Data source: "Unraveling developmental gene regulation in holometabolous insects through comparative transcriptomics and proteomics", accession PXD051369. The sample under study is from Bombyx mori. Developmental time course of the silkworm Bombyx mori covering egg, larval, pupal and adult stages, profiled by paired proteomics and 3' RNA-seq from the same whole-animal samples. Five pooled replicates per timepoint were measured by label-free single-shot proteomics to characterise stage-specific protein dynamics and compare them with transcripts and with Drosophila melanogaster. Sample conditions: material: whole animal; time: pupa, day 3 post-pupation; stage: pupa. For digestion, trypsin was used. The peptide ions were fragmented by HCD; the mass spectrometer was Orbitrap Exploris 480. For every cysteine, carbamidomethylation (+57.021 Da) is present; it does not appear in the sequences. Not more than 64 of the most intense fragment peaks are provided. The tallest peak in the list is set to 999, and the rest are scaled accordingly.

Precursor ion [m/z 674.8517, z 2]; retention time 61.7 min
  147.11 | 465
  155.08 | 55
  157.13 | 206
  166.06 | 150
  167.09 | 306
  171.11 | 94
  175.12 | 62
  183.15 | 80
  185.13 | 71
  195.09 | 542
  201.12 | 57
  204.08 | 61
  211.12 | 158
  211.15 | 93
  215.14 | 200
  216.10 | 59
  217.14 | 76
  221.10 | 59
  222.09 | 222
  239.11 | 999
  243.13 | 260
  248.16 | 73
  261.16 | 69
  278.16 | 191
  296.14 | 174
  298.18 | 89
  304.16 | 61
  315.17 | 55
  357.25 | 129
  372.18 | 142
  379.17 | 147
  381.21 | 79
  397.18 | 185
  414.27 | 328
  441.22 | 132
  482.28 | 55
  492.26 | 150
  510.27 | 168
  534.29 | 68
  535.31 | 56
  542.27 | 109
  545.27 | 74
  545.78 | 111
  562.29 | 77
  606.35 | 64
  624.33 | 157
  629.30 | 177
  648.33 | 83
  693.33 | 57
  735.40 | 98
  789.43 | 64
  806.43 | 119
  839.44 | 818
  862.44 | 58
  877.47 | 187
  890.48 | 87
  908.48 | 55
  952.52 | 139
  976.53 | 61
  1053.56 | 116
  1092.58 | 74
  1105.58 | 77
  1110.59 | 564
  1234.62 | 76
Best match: THGTIPLSTYMK
Probability: 99%
Modifications: none
Theoretical neutral mass: 1347.6857 Da
Intensity explained: 67%
Bonds covered: 11 of 11
Organism: Bombyx mori
Annotation: y1 (147.11), internal HG-CO (167.09), internal IP-CO (183.15), internal HG (195.09), internal LS (201.12), a2 (211.12), internal IP (211.15), internal TI (215.14), b2-H2O (221.10), b2 (239.11), y2 (278.16), b3 (296.14), internal PLS (298.18), b6²⁺ (304.16), b4-H2O (379.17), b4 (397.18), y3 (441.22), b5-H2O (492.26), b5 (510.27), y4 (542.27), internal PLSTY (562.29), y11²⁺ (624.33), y5 (629.30), internal PLSTYM (693.33), b8-H2O (789.43), y7 (839.44), b9-H2O (890.48), b9 (908.48), y8 (952.52), y9 (1053.56), y10-H2O (1092.58), y10 (1110.59)